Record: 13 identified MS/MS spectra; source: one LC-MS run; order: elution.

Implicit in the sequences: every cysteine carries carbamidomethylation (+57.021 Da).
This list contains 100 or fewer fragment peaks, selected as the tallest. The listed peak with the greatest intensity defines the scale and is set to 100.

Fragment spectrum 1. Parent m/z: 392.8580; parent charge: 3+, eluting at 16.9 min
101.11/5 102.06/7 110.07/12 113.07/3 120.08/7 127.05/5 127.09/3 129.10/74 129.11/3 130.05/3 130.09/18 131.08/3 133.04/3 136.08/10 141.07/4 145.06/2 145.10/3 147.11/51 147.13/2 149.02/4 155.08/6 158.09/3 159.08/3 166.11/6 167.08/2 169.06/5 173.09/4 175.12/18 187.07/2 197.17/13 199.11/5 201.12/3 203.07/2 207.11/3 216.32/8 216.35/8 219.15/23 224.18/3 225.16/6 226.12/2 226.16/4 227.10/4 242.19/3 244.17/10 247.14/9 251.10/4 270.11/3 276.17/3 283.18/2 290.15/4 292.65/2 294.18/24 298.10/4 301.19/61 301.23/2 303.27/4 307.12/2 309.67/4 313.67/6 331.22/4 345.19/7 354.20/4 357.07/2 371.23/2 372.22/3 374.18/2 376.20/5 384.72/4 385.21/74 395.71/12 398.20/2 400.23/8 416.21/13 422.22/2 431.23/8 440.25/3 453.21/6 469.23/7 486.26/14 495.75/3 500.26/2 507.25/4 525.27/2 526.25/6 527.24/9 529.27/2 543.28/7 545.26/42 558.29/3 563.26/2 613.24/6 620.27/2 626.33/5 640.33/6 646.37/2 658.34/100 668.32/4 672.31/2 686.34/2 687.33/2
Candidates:
#1 EGEATATADRR (fairly confident, 90%)
Mods: none
Cleavages seen: 7 of 10
Matched peaks:
- y_1, 175.12
- y_2, 331.22
- y_2 2+, 166.11
- y_5 2+, 309.67
- y_6 2+, 345.19
- y_7 2+, 395.71
- y_8 2+, 431.23
- y_9 2+, 495.75
- b_2, 187.07
- y_1-NH3, 158.09
- y_4-NH3, 500.26
- b_2-H2O, 169.06
- b_3-H2O, 298.10
- a_1, 102.06
- a_2, 159.08
- imm R, 129.11

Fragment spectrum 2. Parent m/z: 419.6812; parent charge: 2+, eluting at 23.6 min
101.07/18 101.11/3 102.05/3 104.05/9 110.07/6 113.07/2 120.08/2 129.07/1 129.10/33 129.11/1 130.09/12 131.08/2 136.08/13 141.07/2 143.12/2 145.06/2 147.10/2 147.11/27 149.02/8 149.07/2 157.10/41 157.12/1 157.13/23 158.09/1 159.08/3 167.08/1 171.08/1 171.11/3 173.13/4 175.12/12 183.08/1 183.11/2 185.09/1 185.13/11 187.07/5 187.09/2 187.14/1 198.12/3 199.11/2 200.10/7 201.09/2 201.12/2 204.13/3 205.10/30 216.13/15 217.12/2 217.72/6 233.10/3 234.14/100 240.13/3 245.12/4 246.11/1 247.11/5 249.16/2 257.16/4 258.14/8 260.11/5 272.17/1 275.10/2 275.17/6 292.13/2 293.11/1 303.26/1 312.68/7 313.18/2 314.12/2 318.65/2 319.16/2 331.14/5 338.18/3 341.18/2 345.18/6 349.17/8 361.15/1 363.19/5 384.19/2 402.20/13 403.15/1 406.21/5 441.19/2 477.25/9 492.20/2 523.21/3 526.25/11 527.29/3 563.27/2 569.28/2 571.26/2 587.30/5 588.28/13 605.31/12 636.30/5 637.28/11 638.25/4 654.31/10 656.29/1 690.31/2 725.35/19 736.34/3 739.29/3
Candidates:
#1 VTDCMGR (fairly confident, 90%)
Mods: only the fixed ones
Cleavages seen: 5 of 6
Matched peaks:
- y_1, 175.12
- y_3, 363.19
- y_4, 523.21
- y_5, 638.25
- y_6, 739.29
- b_2, 201.12
- y_1-NH3, 158.09
- b_2-H2O, 183.11
- a_2, 173.13
- imm M, 104.05
- imm R, 129.11
Likely interfering peptide: TMQAMQK, charge 2, m/z 419.20; its peaks: y_1 147.11, b_2 233.10, y_2 275.17, b_3 361.15, y_3 406.21, y_4 477.25, y_5 605.31

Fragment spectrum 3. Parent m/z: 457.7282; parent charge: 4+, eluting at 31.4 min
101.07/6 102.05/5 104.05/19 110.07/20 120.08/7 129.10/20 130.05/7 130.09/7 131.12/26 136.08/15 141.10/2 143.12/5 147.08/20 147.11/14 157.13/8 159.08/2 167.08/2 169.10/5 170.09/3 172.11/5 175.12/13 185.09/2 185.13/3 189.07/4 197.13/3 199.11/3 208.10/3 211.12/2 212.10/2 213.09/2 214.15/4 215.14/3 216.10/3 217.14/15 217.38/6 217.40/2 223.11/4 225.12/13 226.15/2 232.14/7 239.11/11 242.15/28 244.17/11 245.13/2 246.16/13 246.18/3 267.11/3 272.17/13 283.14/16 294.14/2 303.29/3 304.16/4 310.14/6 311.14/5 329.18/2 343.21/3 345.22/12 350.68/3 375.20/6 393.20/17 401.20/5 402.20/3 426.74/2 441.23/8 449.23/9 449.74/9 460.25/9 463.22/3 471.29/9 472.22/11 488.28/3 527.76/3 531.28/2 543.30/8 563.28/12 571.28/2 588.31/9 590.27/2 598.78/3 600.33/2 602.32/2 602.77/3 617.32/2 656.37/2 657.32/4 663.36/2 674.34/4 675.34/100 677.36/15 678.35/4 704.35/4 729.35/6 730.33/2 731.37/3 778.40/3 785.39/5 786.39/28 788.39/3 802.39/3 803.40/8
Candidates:
#1 HEARPHSQPSSAPAMPK (fairly confident, 90%)
Mods: none
Cleavages seen: 7 of 16
Matched peaks:
- y_1, 147.11
- y_2, 244.17
- y_3, 375.20
- y_5, 543.30
- y_8, 788.39
- b_2, 267.11
- b_8 2+, 472.22
- y_1-H2O, 129.10
- y_1-NH3, 130.09
- y_2-H2O, 226.15
- b_8-H2O 2+, 463.22
- b_11-H2O 2+, 598.78
- a_2, 239.11
- imm Q, 101.07
- imm E, 102.05
- imm M, 104.05
- imm H, 110.07

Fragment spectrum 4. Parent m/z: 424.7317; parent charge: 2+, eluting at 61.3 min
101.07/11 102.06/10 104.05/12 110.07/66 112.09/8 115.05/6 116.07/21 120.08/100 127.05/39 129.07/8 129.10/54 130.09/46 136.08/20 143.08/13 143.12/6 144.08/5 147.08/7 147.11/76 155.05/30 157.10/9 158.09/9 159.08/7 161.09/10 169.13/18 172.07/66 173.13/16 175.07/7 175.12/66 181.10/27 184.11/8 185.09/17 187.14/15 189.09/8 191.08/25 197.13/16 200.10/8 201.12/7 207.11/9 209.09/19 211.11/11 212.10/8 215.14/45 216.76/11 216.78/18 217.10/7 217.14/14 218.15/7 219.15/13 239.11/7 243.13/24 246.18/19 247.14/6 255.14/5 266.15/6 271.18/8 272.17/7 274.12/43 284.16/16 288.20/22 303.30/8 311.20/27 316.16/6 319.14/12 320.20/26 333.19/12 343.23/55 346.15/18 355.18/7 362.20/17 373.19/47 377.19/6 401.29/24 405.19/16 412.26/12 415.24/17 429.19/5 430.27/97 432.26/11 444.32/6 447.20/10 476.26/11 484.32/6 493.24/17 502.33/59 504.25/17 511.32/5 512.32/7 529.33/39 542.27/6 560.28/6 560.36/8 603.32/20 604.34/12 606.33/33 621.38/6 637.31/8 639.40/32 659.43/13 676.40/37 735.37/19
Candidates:
#1 IEIMGSAK (confident, 99%)
Mods: none
Cleavages seen: 6 of 7
Matched peaks:
- y_1, 147.11
- y_2, 218.15
- y_4, 362.20
- y_5, 493.24
- y_6, 606.33
- y_7, 735.37
- b_2, 243.13
- y_1-H2O, 129.10
- y_1-NH3, 130.09
- y_2-NH3, 201.12
- a_2, 215.14
- imm E, 102.06
- imm M, 104.05
Likely interfering peptide: GNFVSPVK, charge 2, m/z 424.24; its peaks: b_2 172.07, y_2 246.18, b_3 319.14, y_3 343.23, y_4 430.27, y_5 529.33, y_6 676.40

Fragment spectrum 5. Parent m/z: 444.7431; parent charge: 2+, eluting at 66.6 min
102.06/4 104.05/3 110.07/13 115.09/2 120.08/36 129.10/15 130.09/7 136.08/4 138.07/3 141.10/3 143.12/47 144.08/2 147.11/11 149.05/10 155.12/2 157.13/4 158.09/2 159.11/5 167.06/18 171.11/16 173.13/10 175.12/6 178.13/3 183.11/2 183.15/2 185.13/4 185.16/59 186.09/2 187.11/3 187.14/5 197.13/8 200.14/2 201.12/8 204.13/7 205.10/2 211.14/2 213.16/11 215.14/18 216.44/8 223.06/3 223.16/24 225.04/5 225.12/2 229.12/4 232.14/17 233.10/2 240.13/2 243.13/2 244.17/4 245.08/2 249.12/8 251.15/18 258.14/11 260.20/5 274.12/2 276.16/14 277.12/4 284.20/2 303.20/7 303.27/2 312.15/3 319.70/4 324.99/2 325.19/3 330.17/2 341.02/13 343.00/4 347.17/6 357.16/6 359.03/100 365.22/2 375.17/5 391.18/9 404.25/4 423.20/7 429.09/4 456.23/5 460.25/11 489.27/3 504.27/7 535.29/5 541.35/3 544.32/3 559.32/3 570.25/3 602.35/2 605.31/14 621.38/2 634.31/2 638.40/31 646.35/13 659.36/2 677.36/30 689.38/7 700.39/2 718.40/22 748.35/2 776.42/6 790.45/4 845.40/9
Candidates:
#1 ELSVIDGR (fairly confident, 90%)
Mods: none
Cleavages seen: 6 of 7
Matched peaks:
- y_1, 175.12
- y_2, 232.14
- y_3, 347.17
- y_4, 460.25
- y_5, 559.32
- y_6, 646.35
- b_2, 243.13
- b_3, 330.17
- y_1-NH3, 158.09
- b_2-H2O, 225.12
- b_3-H2O, 312.15
- a_1, 102.06
- a_2, 215.14
Likely interfering peptide: VIAAMTVGK, charge 2, m/z 445.26; its peaks: y_1 147.11, y_2 204.13, b_2 213.16, b_3 284.20, y_3 303.20, y_4 404.25, y_5 535.29, y_7 677.36, y_8 790.45

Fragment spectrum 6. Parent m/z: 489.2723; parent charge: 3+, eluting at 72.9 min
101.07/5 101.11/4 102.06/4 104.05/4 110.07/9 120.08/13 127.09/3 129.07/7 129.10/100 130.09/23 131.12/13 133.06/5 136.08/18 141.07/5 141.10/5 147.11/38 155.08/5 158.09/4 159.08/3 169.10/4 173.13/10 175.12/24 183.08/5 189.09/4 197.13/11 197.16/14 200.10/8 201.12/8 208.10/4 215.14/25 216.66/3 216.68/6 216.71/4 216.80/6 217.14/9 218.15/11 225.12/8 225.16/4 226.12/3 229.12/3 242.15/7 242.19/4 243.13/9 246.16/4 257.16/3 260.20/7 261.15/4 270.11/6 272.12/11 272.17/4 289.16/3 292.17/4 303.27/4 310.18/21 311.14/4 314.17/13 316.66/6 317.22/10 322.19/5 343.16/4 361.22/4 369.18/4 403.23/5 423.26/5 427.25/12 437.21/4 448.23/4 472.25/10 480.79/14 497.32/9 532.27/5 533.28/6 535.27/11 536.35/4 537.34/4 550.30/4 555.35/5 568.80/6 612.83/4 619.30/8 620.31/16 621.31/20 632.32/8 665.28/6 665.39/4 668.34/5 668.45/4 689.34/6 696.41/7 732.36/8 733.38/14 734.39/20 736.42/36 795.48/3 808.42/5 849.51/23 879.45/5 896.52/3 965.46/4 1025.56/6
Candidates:
#1 LQAQETVHEVALK (fairly confident, 90%)
Mods: none
Cleavages seen: 7 of 12
Matched peaks:
- y_1, 147.11
- y_2, 260.20
- y_6, 696.41
- y_7, 795.48
- y_8, 896.52
- y_9, 1025.56
- y_11 2+, 612.83
- b_2, 242.15
- y_1-H2O, 129.10
- y_1-NH3, 130.09
- y_2-H2O, 242.19
- y_10-NH3 2+, 568.80
- y_12-NH3 2+, 668.34
- b_2-NH3, 225.12
- imm Q, 101.07
- imm K, 101.11
- imm E, 102.06
- imm H, 110.07
Likely interfering peptide: KDYEEIGPSICR, charge 3, m/z 489.57; its peaks: y_1 175.12, y_3 448.23, y_4 535.27, y_5 632.32, b_5 665.28, y_6 689.34

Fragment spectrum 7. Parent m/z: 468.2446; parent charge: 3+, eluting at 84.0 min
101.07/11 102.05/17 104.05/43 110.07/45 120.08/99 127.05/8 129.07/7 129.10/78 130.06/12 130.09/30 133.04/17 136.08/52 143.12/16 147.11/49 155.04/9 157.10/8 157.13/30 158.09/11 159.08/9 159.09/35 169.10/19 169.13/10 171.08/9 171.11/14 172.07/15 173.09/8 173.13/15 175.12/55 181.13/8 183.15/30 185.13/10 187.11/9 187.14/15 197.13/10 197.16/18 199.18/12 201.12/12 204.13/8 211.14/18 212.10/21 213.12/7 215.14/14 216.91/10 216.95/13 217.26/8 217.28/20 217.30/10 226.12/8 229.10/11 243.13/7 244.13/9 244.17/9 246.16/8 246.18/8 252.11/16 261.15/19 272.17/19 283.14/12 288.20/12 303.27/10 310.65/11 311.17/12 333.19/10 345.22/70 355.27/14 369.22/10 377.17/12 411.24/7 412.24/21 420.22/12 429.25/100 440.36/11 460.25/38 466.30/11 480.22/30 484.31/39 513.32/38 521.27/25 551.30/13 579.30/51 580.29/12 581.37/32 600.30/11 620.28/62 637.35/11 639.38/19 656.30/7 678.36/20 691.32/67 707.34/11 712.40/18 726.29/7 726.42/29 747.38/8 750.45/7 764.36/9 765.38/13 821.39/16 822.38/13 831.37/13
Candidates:
#1 KIIEPMACDGLR (confident, 99%)
Mods: only the fixed ones
Cleavages seen: 9 of 11
Matched peaks:
- y_1, 175.12
- y_2, 288.20
- y_3, 345.22
- y_4, 460.25
- y_5, 620.28
- y_5 2+, 310.65
- y_6, 691.32
- b_3, 355.27
- b_4, 484.31
- b_5, 581.37
- b_6, 712.40
- y_1-NH3, 158.09
- b_3-H2O 2+, 169.13
- b_4-H2O, 466.30
- imm E, 102.05
- imm M, 104.05
- imm C(cam), 133.04

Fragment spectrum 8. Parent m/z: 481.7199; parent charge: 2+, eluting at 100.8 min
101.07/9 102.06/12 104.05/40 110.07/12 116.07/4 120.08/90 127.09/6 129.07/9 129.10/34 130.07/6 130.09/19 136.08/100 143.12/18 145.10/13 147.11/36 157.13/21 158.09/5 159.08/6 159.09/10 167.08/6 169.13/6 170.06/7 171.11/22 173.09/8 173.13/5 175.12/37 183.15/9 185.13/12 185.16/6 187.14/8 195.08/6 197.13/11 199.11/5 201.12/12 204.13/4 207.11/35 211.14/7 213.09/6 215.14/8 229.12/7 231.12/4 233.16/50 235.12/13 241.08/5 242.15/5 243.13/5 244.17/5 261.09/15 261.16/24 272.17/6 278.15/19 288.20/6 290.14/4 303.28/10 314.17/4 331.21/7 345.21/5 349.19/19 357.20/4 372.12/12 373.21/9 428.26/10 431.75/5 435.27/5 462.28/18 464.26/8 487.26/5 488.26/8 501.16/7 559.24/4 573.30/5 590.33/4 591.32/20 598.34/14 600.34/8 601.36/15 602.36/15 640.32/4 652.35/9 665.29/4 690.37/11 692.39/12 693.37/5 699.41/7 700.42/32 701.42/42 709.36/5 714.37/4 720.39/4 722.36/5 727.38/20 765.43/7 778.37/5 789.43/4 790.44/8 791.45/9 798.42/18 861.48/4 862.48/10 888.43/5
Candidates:
#1 [Gln->pyro-Glu]-QEMELAMK (confident, 99%)
Mods: cyclisation to pyroglutamate on the N-terminus
Cleavages seen: 6 of 7
Matched peaks:
- y_1, 147.11
- y_2, 278.15
- y_3, 349.19
- y_4, 462.28
- y_5, 591.32
- y_6, 722.36
- b_2, 241.08
- b_3, 372.12
- b_4, 501.16
- y_1-H2O, 129.10
- y_1-NH3, 130.09
- y_5-H2O, 573.30
- a_2, 213.09
- imm Q, 101.07
- imm E, 102.06
- imm M, 104.05

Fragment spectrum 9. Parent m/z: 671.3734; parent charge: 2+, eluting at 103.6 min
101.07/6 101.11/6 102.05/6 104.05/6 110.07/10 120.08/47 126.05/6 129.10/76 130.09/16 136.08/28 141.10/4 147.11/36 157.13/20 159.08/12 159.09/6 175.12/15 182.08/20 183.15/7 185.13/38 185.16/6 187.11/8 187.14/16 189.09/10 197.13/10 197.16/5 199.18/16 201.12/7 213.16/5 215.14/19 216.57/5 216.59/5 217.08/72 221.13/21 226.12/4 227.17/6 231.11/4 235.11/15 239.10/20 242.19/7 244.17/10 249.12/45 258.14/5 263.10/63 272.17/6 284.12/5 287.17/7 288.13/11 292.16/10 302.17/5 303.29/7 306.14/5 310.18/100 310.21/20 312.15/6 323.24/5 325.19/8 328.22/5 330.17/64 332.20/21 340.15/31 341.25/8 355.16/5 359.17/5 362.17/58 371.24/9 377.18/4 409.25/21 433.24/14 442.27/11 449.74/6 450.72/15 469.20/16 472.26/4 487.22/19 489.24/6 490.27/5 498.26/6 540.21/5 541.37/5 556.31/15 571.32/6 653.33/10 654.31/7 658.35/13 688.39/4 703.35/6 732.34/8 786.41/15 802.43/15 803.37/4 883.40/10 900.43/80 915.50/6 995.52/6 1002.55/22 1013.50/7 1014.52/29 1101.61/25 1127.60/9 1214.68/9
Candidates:
#1 LTILDQSEAPVR (fairly confident, 90%)
Mods: none
Cleavages seen: 8 of 11
Matched peaks:
- y_1, 175.12
- y_3, 371.24
- y_4, 442.27
- y_5, 571.32
- y_6, 658.35
- y_7, 786.41
- y_9, 1014.52
- y_10, 1127.60
- b_2, 215.14
- b_3, 328.22
- b_2-H2O, 197.13
- b_3-H2O, 310.21
- a_2, 187.14
- imm Q, 101.07
- imm E, 102.05
Likely interfering peptide: KLVSIVADQLEK, charge 2, m/z 671.90; its peaks: y_1 147.11, b_2 242.19, b_3 341.25, b_5 541.37, y_7 802.43, y_9 1002.55, y_10 1101.61

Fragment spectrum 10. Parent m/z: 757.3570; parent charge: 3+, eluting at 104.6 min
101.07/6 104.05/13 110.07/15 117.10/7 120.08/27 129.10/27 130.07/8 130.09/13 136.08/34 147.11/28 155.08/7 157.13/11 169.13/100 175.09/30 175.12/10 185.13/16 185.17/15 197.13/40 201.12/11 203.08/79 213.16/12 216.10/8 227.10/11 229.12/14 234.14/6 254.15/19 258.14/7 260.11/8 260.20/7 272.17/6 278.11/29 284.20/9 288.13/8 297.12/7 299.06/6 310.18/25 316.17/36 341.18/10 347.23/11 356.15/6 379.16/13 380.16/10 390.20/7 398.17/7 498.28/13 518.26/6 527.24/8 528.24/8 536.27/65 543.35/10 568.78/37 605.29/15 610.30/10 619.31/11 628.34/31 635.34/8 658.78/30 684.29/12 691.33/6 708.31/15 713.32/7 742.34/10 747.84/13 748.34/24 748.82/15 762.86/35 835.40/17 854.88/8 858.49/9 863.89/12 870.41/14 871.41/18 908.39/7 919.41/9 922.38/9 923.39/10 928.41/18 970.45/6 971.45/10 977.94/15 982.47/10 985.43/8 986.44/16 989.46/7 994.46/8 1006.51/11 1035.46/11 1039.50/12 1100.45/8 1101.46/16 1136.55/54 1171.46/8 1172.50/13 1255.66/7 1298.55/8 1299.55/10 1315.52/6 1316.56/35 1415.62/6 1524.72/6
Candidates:
#1 MAIVESDPEEENYKVPEYK (confident, 99%)
Mods: none
Cleavages seen: 9 of 18
Matched peaks:
- y_1, 147.11
- y_2, 310.18
- y_4, 536.27
- y_5, 635.34
- y_12, 1524.72
- y_12 2+, 762.86
- y_14 2+, 863.89
- y_15 2+, 928.41
- y_16 2+, 977.94
- b_2, 203.08
- b_3, 316.17
- y_1-H2O, 129.10
- y_1-NH3, 130.09
- y_4-H2O, 518.26
- y_14-H2O 2+, 854.88
- y_15-H2O 2+, 919.41
- a_2, 175.09
- internal AIV, 284.20
- internal PEE, 356.15
- imm M, 104.05
- imm Y, 136.08

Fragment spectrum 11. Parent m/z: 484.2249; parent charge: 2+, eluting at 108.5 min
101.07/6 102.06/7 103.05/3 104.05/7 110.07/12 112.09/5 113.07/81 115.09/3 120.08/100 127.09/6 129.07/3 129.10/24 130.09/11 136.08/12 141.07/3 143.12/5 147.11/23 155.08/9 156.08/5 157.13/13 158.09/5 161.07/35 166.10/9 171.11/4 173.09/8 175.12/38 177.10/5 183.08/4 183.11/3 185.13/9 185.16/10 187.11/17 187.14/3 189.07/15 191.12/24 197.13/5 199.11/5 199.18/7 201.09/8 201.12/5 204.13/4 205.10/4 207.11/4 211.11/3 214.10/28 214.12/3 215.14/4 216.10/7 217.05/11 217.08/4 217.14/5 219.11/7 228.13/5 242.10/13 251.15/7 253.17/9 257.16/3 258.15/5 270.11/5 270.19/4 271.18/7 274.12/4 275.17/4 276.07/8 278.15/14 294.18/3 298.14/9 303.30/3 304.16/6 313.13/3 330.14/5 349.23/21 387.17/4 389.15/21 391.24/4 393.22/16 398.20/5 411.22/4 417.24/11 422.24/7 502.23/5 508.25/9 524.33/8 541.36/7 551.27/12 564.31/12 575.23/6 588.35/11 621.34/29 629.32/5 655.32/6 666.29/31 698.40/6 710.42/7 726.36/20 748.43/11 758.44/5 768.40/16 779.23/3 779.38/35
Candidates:
#1 GMIDCLMK (confident, 99%)
Mods: only the fixed ones
Cleavages seen: 6 of 7
Matched peaks:
- y_1, 147.11
- y_2, 278.15
- y_3, 391.24
- y_4, 551.27
- y_5, 666.29
- y_6, 779.38
- b_2, 189.07
- y_1-H2O, 129.10
- y_1-NH3, 130.09
- a_2, 161.07
- imm M, 104.05

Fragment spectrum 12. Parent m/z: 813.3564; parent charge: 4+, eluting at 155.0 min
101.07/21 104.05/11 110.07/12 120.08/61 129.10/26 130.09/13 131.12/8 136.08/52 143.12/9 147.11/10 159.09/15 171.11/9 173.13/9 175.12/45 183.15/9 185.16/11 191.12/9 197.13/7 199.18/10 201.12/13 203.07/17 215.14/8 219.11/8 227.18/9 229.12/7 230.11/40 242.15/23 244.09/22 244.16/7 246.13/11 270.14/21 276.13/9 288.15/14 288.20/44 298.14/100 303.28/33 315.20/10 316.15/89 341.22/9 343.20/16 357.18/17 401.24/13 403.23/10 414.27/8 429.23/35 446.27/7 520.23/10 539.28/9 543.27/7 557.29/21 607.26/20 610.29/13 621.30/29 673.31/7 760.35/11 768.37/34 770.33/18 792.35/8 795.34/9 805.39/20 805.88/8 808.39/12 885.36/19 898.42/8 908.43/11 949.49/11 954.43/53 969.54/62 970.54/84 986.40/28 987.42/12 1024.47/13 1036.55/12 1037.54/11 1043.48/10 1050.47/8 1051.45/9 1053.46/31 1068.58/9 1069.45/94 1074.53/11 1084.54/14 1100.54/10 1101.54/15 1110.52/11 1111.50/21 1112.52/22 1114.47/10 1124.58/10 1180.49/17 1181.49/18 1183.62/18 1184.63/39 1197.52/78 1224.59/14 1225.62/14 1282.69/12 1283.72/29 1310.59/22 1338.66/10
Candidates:
#1 VSQGHNGDLYFSNVMLQDMQTDYSCNAR (fairly confident, 90%)
Mods: only the fixed ones
Cleavages seen: 9 of 27
Matched peaks:
- y_1, 175.12
- y_4, 520.23
- y_5, 607.26
- y_6, 770.33
- y_7, 885.36
- y_8, 986.40
- y_9, 1114.47
- b_8, 795.34
- b_9, 908.43
- b_3-NH3, 298.14
- b_10-H2O, 1053.46
- internal LQD, 357.18
- imm Q, 101.07
- imm M, 104.05
- imm H, 110.07
- imm F, 120.08
- imm Y, 136.08
Likely interfering peptide: TGAIVDVPVGEELLGR, charge 2, m/z 812.95; its peaks: b_3 230.11, b_4 343.20, b_6 557.29, y_9 969.54

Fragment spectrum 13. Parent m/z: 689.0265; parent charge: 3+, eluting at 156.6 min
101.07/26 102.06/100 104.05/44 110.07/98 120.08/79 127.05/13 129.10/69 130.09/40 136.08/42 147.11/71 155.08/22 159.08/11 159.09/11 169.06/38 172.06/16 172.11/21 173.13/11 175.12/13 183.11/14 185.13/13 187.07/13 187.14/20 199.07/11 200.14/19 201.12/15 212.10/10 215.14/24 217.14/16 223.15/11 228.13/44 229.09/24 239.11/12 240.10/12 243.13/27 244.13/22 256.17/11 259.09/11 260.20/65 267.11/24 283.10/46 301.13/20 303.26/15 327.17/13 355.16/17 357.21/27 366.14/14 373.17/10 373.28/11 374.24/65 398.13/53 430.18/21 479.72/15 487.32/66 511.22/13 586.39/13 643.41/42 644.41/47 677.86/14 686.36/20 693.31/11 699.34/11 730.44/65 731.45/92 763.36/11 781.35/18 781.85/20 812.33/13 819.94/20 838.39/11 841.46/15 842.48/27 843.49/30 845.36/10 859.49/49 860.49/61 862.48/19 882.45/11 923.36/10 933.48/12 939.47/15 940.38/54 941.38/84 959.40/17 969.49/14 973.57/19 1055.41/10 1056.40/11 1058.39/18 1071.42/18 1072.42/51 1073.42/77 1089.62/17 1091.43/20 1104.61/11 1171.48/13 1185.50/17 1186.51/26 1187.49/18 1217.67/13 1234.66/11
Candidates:
#1 QAGGNPWHQFVENNLILK (fairly confident, 90%)
Mods: none
Cleavages seen: 8 of 17
Matched peaks:
- y_1, 147.11
- y_2, 260.20
- y_3, 373.28
- y_3 2+, 187.14
- y_7, 843.49
- y_9, 1089.62
- y_10, 1217.67
- y_11 2+, 677.86
- y_16 2+, 933.48
- y_1-H2O, 129.10
- y_1-NH3, 130.09
- b_3-H2O, 239.11
- b_3-NH3, 240.10
- b_7-H2O, 693.31
- b_9-NH3, 959.40
- b_9-H2O 2+, 479.72
- b_14-H2O 2+, 781.35
- b_14-NH3 2+, 781.85
- b_15-NH3 2+, 838.39
- a_1, 101.07
- a_2, 172.11
- internal GGN, 229.09
- imm E, 102.06
- imm H, 110.07
- imm F, 120.08
- imm W, 159.09

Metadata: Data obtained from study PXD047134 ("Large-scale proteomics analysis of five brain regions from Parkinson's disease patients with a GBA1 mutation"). The sample comes from Homo sapiens. Experimental condition: material: brain tissue; clinical group: control. Protease for the digest: trypsin. Instrument and fragmentation method: Q Exactive HF, HCD.